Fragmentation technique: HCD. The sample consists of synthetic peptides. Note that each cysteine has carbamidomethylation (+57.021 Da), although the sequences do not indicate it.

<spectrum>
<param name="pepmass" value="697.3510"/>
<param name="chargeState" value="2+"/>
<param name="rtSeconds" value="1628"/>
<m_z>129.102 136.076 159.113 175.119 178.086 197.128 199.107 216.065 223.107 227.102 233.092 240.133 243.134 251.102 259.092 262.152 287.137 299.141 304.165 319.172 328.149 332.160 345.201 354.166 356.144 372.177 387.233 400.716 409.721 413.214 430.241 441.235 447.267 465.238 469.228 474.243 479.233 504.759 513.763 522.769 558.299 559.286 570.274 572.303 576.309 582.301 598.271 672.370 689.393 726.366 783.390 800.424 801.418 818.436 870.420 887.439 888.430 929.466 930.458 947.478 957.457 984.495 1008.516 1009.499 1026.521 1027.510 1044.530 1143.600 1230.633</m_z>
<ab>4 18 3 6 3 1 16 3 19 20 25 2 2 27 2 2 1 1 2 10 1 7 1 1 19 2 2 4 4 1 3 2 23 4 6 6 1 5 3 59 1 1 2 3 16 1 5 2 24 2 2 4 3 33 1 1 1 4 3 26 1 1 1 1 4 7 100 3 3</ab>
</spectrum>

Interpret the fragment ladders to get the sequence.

The precursor, m/z 697.3510 with charge state 2+, has neutral mass 1392.687 Da.

Start at 19.018 (water plus a proton) and follow the y series from the C-terminus:
y1 175.119: +156.101 = R
y2 262.152: +87.033 = S
y3 319.172: +57.020 = G
y4 447.267: +128.095 = K
y5 576.309: +129.042 = E
y6 689.393: +113.084 = L/I
y7 818.436: +129.043 = E
y8 947.478: +129.042 = E
y9 1044.530: +97.052 = P
y10 1143.600: +99.070 = V
y11 1230.633: +87.033 = S
Difference between MH+ and the last y ion: 163.06 = Y

Peptide: YSVPEELEKGSR | calculated mass: 1392.689 Da. The ladders do not distinguish L from I.

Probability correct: 0.99
Marked peaks:
- y9, 1044.530
- y9^2, 522.769
- y7, 818.436
- b2, 251.102
- y8, 947.478
- b2-18, 233.092
- y6, 689.393
- y4, 447.267
- int PE, 227.102
- int PEE, 356.144
- a2, 223.107
- Y immonium, 136.076
- int PE-28, 199.107
- y5, 576.309
- y3, 319.172
- b3-18, 332.160
- y9-17, 1027.510
- int PEEL, 469.228
- y8^2, 474.243
- y1, 175.119
- int PEELE, 598.271
- y8-18^2, 465.238
- y7^2, 409.721
- y9-18, 1026.521
- y7-18, 800.424
- y7-18^2, 400.716
- y8-18, 929.466
- y10, 1143.600
- y9-18^2, 513.763
- y11, 1230.633
- y10^2, 572.303
- y4-17, 430.241
- y8-17, 930.458
- int PEELEK, 726.366
- int EE, 259.092
- y2, 262.152
- int EEL, 372.177
- int EL, 243.134
- y6-17, 672.370
- y5-18, 558.299
- y5-17, 559.286
- int EEL-18, 354.166
- int VP, 197.128
- y6^2, 345.201